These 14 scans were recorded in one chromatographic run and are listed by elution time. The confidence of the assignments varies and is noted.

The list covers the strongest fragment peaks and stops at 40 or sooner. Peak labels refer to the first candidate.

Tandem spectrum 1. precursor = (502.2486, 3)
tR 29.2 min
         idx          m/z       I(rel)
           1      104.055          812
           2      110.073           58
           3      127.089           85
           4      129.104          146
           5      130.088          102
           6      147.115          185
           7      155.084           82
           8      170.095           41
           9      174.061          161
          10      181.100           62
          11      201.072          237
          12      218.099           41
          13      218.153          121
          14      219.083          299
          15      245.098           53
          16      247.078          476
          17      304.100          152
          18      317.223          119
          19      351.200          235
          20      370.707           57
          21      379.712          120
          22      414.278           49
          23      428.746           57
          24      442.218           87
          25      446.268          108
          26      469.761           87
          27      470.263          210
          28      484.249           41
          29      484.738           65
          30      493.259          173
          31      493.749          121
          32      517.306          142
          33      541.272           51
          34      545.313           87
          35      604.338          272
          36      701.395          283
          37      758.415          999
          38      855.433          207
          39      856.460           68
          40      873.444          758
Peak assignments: -
Proposed peptides: unknown
Measured neutral mass: 1503.724 Da

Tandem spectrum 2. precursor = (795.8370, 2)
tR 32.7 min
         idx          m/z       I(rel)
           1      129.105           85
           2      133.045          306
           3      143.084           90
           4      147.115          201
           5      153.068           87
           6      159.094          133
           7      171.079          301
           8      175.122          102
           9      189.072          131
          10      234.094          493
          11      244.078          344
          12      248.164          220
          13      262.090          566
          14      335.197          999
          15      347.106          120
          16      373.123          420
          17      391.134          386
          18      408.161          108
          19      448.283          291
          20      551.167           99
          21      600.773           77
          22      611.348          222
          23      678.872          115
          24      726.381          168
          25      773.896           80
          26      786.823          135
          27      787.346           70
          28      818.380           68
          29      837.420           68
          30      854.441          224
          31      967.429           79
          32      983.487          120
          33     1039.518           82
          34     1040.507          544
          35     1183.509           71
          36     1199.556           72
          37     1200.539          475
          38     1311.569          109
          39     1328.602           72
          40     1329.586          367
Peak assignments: 335.197 = y3+ | 262.090 = b2+ | 1040.507 = y9+ | 234.094 = a2+ | 1200.539 = y10+ | 373.123 = b3-H2O+ | 391.134 = b3+ | 1329.586 = y11+ | 244.078 = b2-H2O+ | 133.045 = a1+ | 448.283 = y4+ | 854.441 = y7+ | 611.348 = y5+ | 248.164 = y2+ | 147.115 = y1+ | 726.381 = y6+ | 983.487 = y8+ | 347.106 = internal-EC[Carbamidomethyl]G | 1311.569 = y11-H2O+ | 551.167 = b4+ | 129.105 = y1-H2O+ | 600.773 = y10++ | 1183.509 = y10-NH3+ | 837.420 = y7-NH3+
Proposed peptides:
#1 C[Carbamidomethyl]TEC[Carbamidomethyl]GEQN[Deamidated]YISTK (confidence 0.99)
Monoisotopic mass: 1589.6338 Da; Precursor error: +16.1 ppm; Explained intensity: 80%; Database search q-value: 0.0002; Measured neutral mass: 1589.659 Da

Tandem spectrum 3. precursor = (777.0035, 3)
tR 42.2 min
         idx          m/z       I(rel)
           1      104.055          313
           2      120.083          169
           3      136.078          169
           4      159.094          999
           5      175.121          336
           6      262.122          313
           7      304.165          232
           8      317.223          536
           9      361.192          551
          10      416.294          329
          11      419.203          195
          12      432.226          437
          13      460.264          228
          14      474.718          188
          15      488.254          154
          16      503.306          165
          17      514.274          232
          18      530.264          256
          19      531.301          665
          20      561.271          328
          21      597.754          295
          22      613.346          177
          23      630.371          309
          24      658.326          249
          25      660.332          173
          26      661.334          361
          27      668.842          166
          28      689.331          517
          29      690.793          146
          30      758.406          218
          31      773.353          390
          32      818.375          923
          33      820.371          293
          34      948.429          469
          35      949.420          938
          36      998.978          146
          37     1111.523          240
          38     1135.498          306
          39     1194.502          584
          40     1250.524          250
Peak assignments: 159.094 = imm. W | 949.420 = y7+ | 818.375 = y6+ | 1194.502 = b12+ | 689.331 = y5+ | 948.429 = b10+ | 432.226 = y3+ | 175.121 = y1+ | 561.271 = y4+ | 104.055 = imm. M | 1135.498 = y8+ | 597.754 = b12++ | 820.371 = b9+ | 1250.524 = y9+ | 304.165 = y2+ | 474.718 = b10++ | 690.793 = b13++
Proposed peptides:
#1 IGETHD[Dehydrated]GGAQMDWMEQEQER (confidence 0.35)
#2 IGET[Dehydrated]HDGGAQMDWMEQEQER (confidence 0.30)
#3 IGE[Dehydrated]THDGGAQMDWMEQEQER (confidence 0.20)
Measured neutral mass: 2327.989 Da

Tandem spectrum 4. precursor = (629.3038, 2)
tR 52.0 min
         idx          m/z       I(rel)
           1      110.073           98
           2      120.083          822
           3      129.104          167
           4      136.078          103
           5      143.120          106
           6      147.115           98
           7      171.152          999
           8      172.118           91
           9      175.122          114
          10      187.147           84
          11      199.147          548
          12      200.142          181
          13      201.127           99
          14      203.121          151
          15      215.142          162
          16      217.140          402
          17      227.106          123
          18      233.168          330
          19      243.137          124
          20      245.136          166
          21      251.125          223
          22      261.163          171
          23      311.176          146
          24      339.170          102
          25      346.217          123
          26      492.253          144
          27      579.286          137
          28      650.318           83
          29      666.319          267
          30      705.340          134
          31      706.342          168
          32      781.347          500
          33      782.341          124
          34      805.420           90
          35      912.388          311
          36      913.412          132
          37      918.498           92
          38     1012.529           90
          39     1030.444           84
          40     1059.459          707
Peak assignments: 171.152 = a2+ | 120.083 = imm. F | 1059.459 = y9+ | 199.147 = b2+ | 781.347 = y7+ | 912.388 = y8+ | 666.319 = y6+ | 129.104 = y1-H2O+ | 492.253 = y4+ | 579.286 = y5+ | 346.217 = b3+ | 147.115 = y1+
Proposed peptides:
#1 VVFMDSSTD[Dehydrated]FK (confidence 0.50)
#2 VVFMDSST[Dehydrated]DFK (confidence 0.35)
Measured neutral mass: 1256.593 Da

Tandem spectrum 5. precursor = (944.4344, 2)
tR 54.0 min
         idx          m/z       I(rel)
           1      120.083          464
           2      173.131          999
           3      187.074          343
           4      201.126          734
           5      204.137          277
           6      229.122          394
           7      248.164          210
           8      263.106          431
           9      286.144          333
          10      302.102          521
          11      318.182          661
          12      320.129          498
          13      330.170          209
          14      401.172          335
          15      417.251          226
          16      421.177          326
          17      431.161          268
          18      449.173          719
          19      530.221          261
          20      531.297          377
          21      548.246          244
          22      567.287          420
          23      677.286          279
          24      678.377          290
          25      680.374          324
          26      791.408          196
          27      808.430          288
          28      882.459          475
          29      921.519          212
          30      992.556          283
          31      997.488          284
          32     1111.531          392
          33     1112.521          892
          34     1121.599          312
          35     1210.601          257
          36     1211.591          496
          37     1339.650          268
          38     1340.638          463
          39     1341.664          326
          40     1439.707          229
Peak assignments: 1112.521 = y10+ | 201.126 = internal-EV-CO | 449.173 = b4+ | 318.182 = y3+ | 302.102 = internal-DGE | 320.129 = b3+ | 1211.591 = y11+ | 882.459 = y8+ | 120.083 = imm. F | 1340.638 = y12+ | 263.106 = b2+ | 229.122 = internal-EV | 531.297 = y5+ | 187.074 = internal-GE | 401.172 = internal-DGEV | 286.144 = internal-GEV | 421.177 = a4+ | 997.488 = y9+ | 677.286 = b6+ | 204.137 = y2+ | 431.161 = b4-H2O+ | 548.246 = y10-NH3++ | 1439.707 = y13+ | 417.251 = y4+
Proposed peptides:
#1 FDGEVEVN[Deamidated]DGFFNVNGK (confidence 0.95)
Monoisotopic mass: 1886.8323 Da; Precursor error: +11.6 ppm; Explained intensity: 66%; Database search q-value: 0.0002; Measured neutral mass: 1886.854 Da

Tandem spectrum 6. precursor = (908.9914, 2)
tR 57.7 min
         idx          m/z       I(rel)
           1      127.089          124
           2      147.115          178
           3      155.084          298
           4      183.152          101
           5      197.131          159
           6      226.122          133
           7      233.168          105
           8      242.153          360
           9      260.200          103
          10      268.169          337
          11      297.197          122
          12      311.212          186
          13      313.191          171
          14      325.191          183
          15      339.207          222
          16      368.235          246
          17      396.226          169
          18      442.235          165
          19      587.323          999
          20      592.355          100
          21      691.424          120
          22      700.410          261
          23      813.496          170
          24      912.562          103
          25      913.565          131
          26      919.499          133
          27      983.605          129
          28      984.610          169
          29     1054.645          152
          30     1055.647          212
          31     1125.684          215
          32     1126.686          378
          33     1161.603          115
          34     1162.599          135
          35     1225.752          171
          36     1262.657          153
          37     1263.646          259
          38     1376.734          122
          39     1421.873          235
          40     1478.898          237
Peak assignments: 242.153 = b3+ | 147.115 = y1+ | 313.191 = b4+ | 442.235 = b5+ | 1262.657 = y11+ | 1162.599 = y10+ isotope | 919.499 = y8+ | 1161.603 = y10+ | 260.200 = y2+
Proposed peptides:
#1 GALAELTNQFD[Dehydrated]SNLTIK (confidence 0.35)
#2 GALAELTNQFDSNLT[Dehydrated]IK (confidence 0.30)
#3 GALAELTNQFDS[Dehydrated]NLTIK (confidence 0.20)
Measured neutral mass: 1815.968 Da

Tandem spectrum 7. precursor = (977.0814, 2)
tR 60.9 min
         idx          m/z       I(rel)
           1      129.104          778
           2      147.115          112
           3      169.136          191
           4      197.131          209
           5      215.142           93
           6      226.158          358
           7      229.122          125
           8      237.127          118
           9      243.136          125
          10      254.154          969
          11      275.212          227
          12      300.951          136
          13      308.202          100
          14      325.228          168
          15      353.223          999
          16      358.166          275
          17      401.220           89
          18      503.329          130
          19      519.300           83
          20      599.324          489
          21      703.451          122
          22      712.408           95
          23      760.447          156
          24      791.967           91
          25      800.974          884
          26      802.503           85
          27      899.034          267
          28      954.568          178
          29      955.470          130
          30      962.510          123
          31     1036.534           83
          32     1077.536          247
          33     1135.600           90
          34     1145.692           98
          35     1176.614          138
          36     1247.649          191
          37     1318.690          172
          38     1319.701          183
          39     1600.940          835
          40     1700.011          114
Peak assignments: 353.223 = b3+ | 254.154 = b2+ | 800.974 = y15++ | 1600.940 = y15+ | 129.104 = a1+ | 226.158 = a2+ | 899.034 = y17++ | 275.212 = y2+ | 197.131 = internal-PV | 169.136 = internal-PV-CO | 325.228 = a3+ | 503.329 = y4+ | 229.122 = internal-LD | 243.136 = internal-EL | 703.451 = y6+ | 1700.011 = y16+ | 147.115 = y1+ | 1145.692 = y10+ | 215.142 = internal-LT | 791.967 = y15-H2O++
Proposed peptides:
#1 [Carbamidomethyl]-VPVPTGSLTELVTVLDKK (confidence 0.35)
Measured neutral mass: 1952.148 Da

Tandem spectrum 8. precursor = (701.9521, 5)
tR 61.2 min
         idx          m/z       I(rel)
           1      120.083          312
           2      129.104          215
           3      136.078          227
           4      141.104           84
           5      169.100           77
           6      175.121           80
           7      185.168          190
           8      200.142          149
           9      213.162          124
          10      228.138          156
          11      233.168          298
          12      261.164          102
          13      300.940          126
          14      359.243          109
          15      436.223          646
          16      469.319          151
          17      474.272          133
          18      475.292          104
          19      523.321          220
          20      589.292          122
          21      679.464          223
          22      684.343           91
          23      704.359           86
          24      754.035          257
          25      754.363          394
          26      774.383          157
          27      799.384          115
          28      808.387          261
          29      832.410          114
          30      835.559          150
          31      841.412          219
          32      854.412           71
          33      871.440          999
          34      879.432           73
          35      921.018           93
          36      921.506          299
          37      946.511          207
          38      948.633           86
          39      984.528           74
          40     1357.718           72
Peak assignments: 871.440 = y8+ | 436.223 = y8++ | 136.078 = imm. Y | 679.464 = b6+ | 774.383 = y7+ | 469.319 = b4+ | 835.559 = b8+ | 474.272 = y4+ | 589.292 = y5+ | 359.243 = y3+ | 948.633 = b9+ | 175.121 = y1+ | 984.528 = y9+ | 854.412 = y8-NH3+
Proposed peptides:
#1 KLNIPIVGIVDTNC[Carbamidomethyl]DPDEIDYVIPANDDAIR with a calcium ion in place of two protons (+37.947 Da); the site is not settled (confidence 0.40)
Measured neutral mass: 3504.724 Da

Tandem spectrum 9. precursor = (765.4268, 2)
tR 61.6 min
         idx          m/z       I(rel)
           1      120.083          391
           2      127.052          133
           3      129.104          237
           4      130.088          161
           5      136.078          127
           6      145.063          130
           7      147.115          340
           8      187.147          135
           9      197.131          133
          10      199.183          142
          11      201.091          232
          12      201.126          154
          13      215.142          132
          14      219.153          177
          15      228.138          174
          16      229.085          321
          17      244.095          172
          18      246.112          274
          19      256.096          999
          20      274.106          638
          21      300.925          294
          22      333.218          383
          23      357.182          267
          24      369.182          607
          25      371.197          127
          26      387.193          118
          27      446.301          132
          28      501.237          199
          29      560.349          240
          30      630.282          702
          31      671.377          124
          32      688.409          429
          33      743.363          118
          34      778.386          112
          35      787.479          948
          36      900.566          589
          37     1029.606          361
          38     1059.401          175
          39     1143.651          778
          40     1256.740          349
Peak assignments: 256.096 = b2-H2O+ | 787.479 = y7+ | 1143.651 = y10+ | 630.282 = b5+ | 274.106 = b2+ | 369.182 = b3-H2O+ | 900.566 = y8+ | 688.409 = y6+ | 333.218 = y3+ | 1029.606 = y9+ | 1256.740 = y11+ | 147.115 = y1+ | 246.112 = a2+ | 357.182 = internal-LNE | 560.349 = y5+ | 129.104 = y1-H2O+ | 501.237 = b4+ | 228.138 = internal-LN | 244.095 = internal-NE | 130.088 = y1-NH3+ | 201.126 = internal-LS | 187.147 = internal-TL-CO | 197.131 = internal-TL-H2O | 446.301 = y4+ | 215.142 = internal-TL | 145.063 = a1+ | 671.377 = y6-NH3+ | 387.193 = b3+ | 743.363 = b6+
Proposed peptides:
#1 [Carbamidomethyl]-DTLNEIVQNLSVK (confidence 0.70)
Measured neutral mass: 1528.839 Da

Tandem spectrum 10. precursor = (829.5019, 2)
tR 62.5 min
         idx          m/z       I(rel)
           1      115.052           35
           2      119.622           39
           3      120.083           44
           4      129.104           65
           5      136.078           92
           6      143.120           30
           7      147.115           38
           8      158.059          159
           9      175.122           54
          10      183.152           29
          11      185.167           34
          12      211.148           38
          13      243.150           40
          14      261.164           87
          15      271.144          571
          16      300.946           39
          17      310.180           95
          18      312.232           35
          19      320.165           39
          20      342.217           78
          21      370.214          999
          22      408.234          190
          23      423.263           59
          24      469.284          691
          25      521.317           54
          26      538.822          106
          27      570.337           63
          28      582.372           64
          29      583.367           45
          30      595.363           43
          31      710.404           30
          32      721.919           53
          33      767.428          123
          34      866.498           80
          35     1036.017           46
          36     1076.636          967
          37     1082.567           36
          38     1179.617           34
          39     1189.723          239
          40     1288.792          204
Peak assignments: 370.214 = b3+ | 1076.636 = y10+ | 469.284 = b4+ | 271.144 = b2+ | 1189.723 = y11+ | 1288.792 = y12+ | 158.059 = b1+ | 767.428 = y7+ | 538.822 = y10++ | 866.498 = y8+ | 342.217 = a3+ | 582.372 = b5+ | 175.122 = y1+ | 595.363 = y11++ | 243.150 = a2+ | 211.148 = internal-LP | 312.232 = internal-LVV | 710.404 = y6+ | 183.152 = internal-LP-CO
Proposed peptides:
#1 [Carbamyl]-NLVVLPIVGSTIPHR (confidence 0.90)
Monoisotopic mass: 1656.9675 Da; Precursor error: +13.1 ppm; Explained intensity: 79%; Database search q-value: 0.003; Measured neutral mass: 1656.989 Da

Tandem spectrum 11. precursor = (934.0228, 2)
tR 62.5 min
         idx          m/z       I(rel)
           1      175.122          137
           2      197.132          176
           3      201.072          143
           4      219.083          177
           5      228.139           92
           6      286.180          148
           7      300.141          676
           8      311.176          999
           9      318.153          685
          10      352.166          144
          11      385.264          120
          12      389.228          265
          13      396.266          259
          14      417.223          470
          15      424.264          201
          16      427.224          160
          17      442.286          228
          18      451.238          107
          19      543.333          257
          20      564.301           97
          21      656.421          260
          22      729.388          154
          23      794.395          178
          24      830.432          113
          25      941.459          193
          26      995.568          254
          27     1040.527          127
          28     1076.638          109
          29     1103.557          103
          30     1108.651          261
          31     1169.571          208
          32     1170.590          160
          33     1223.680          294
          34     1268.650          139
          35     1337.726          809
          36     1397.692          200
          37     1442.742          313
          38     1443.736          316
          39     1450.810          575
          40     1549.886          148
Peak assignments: 1337.726 = y12+ | 318.153 = b3+ | 300.141 = b3-H2O+ | 1450.810 = y13+ | 417.223 = b4+ | 1223.680 = y11+ | 389.228 = a4+ | 1108.651 = y10+ | 656.421 = y6+ | 543.333 = y5+ | 995.568 = y9+ | 442.286 = y4+ | 219.083 = b2+ | 1549.886 = y14+ | 286.180 = internal-SVV | 201.072 = b2-H2O+ | 175.122 = y1+ | 385.264 = y3+ | 228.139 = internal-IN
Proposed peptides:
#1 MSVVINDLN[Ammonia-loss]EIITGPLR (confidence 0.70)
Measured neutral mass: 1866.031 Da

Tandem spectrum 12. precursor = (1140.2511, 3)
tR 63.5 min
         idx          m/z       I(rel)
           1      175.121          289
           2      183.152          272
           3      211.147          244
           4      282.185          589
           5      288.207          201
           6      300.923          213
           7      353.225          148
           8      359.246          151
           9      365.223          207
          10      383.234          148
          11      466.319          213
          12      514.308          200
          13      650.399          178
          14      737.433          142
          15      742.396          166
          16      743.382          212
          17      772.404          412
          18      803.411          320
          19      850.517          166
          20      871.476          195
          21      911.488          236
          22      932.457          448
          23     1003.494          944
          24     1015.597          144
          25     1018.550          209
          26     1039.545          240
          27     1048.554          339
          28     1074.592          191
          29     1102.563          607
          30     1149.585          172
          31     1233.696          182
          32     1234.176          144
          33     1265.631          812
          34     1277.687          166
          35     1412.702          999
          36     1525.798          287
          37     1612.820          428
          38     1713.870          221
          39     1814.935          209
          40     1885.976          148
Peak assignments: 1612.820 = b28-H2O++ | 772.404 = y7+ | 175.121 = y1+ | 911.488 = b7+ | 1018.550 = y9+ | 288.207 = y2+ | 514.308 = y4+ | 871.476 = y8+ | 1149.585 = y10+
Proposed peptides:
#1 IHYLQQQPVM[Oxidation]DDSLTIIQQMFVGNSPELR at M+2 (confidence 0.35)
#2 IHYLQQQPVM[Oxidation]DDSLTIIQQ[Deamidated]MFVGNSPELR at M+1 (confidence 0.30)
#3 IHYLQQQPVM[Oxidation]DDSLTIIQ[Deamidated]QMFVGNSPELR at M+1 (confidence 0.25)
Measured neutral mass: 3417.731 Da (M+2 peak)

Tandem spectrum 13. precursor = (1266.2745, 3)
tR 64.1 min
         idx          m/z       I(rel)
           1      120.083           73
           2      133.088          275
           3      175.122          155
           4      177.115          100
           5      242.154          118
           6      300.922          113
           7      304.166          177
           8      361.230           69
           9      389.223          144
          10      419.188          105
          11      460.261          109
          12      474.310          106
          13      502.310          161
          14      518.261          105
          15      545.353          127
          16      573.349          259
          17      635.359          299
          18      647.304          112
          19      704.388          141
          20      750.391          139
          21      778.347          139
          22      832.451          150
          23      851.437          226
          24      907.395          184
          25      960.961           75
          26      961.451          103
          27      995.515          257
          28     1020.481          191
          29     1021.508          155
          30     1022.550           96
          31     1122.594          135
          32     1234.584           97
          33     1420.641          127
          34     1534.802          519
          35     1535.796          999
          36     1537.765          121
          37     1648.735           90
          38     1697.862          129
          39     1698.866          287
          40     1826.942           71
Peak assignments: 1020.481 = y8+ | 907.395 = y7+ | 304.166 = y2+ | 175.122 = y1+ | 778.347 = y6+ | 1420.641 = y12+ | 647.304 = y5+ | 419.188 = y3+ | 518.261 = y4+ | 1234.584 = y10+ | 1648.735 = y14+ | 960.961 = b19++
Proposed peptides:
#1 STLSSAVMGHPSYEVTSGEILLDGEDVLEMEVDER at M+2 (confidence 0.90)
Monoisotopic mass: 3793.7550 Da; Explained intensity: 22%; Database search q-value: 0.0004; Measured neutral mass: 3795.802 Da (M+2 peak)

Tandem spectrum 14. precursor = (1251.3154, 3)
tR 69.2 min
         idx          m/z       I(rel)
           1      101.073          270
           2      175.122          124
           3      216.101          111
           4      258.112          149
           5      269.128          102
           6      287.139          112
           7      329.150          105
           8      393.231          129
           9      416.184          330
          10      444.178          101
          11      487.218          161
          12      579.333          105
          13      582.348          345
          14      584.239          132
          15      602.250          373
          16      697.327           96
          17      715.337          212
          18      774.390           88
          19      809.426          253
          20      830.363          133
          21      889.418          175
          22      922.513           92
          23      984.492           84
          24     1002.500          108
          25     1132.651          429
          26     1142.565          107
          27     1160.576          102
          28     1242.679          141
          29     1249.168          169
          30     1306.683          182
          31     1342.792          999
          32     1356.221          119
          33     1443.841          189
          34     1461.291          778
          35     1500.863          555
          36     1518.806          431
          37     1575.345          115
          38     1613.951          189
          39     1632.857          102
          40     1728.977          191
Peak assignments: 1461.291 = y25++ | 1518.806 = y26++ | 602.250 = b6+ | 582.348 = y4+ | 416.184 = b4+ | 101.073 = imm. Q | 715.337 = b7+ | 1306.683 = y22++ | 1249.168 = y21++ | 487.218 = b5+ | 258.112 = internal-QE | 830.363 = b8+ | 584.239 = b6-H2O+ | 175.122 = y1+ | 1356.221 = y23++ | 1575.345 = y27++ | 287.139 = b3+ | 216.101 = internal-SQ | 329.150 = internal-QEA | 1632.857 = y28++ | 269.128 = b3-H2O+ | 444.178 = internal-QEAD | 697.327 = b7-H2O+
Proposed peptides:
#1 ASQEADIDPIVDAQLMYAIENESVVRPVDFFIR at M+1 (confidence 0.90)
Monoisotopic mass: 3749.8611 Da; Explained intensity: 55%; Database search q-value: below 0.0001; Measured neutral mass: 3750.924 Da (M+1 peak)

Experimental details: Sample details: material: bacterial cells; medium: meat simulation medium; time: exponential growth phase. Protease: trypsin. The fragmentation method was HCD, and the measurements were made on Q Exactive HF-X.